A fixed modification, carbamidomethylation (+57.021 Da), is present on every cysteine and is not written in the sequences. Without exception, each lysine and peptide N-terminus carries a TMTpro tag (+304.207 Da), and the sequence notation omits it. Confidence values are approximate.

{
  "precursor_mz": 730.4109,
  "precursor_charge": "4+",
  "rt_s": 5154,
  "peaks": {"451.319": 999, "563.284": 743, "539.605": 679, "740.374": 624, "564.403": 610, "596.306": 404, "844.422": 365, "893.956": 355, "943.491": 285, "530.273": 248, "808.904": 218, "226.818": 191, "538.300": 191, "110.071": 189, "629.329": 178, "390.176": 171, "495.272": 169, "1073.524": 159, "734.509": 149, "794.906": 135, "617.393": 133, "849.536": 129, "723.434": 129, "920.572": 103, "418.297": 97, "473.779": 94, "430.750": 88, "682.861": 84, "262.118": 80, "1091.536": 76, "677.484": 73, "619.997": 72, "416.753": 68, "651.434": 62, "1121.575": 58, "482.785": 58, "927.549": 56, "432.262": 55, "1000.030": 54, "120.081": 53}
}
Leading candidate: IFTGHEFLDDHAVVIADGLIK
ID confidence: 99%
Elemental formula: C123[13C]14H214N28[15N]4O37
Precursor error: -1.8 ppm
Intensity explained: 79%
Cleavages seen: 16 of 20
Neutral mass: 2917.614 Da
Annotated peaks:
  110.071 imm H
  120.081 imm F
  416.753 y5-NH3++
  418.297 b1
  430.750 b5++
  451.319 y1
  495.272 b6++
  539.605 b11+++
  563.284 b12+++
  564.403 y2
  596.306 b13+++
  629.329 b14+++
  677.484 y3
  682.861 b9++
  723.434 b4
  734.509 y4
  740.374 b10++
  808.904 b11++
  844.422 b12++
  849.536 y5
  893.956 b13++
  920.572 y6
  943.491 b14++
  1000.030 b15++
  1121.575 b18++

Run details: Proteins were cut into peptides with trypsin. Acquisition was done on Orbitrap Fusion Lumos.